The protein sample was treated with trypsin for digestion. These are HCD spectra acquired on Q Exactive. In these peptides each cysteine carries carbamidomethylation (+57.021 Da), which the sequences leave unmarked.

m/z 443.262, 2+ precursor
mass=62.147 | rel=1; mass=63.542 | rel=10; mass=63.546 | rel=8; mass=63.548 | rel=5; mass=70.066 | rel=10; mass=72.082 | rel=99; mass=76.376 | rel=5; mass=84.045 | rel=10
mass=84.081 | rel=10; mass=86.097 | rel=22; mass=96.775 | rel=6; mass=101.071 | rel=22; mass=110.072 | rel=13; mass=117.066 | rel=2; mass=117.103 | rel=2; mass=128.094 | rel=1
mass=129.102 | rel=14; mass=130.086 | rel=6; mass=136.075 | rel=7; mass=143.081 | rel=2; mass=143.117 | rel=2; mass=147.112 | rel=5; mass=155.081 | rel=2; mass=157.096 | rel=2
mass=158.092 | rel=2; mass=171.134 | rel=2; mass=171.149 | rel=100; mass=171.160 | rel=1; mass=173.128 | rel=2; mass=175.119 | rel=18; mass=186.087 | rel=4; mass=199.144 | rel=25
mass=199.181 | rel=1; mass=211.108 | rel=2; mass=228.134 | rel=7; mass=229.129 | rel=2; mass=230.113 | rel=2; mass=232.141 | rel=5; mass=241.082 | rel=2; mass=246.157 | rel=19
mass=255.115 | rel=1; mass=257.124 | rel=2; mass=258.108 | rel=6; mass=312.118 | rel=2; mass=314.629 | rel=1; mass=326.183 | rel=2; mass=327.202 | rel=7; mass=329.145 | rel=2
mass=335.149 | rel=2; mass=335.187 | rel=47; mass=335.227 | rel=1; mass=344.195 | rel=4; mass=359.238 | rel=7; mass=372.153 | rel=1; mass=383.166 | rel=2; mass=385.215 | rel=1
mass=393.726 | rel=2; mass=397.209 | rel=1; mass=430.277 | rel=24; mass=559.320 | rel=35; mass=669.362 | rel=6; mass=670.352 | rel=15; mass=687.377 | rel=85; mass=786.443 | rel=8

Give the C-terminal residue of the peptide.
R, arginine.

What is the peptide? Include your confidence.
#1 VVQEALAR, probability 99%

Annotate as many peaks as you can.
- a2, 171.15
- Imm-V, 72.08
- y6, 687.38
- y6-H2O++, 335.19
- y5, 559.32
- b2, 199.14
- y4, 430.28
- Imm-L/I, 86.10
- Imm-Q, 101.07
- y2, 246.16
- y1, 175.12
- y6-NH3, 670.35
- Imm-E-H2O, 84.05
- y7, 786.44
- y3, 359.24
- internal-VQ, 228.13
- b3, 327.20
- internal-QE, 258.11
- y6-H2O, 669.36
- y6++, 344.20
- y7++, 393.73
- y1-NH3, 158.09
- internal-QE-CO, 230.11
- internal-QEA, 329.15
- y2-NH3, 229.13
- y7-NH3++, 385.22

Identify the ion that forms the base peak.
The signal at m/z 171.149 corresponds to a2, namely the first 2 residues (VV), charge 1+, minus CO.

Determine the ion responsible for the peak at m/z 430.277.
At m/z 430.277: y4, corresponding to the last 4 residues (ALAR), charge 1+.

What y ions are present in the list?
y1, y2, y3, y4, y5, y6 and y7.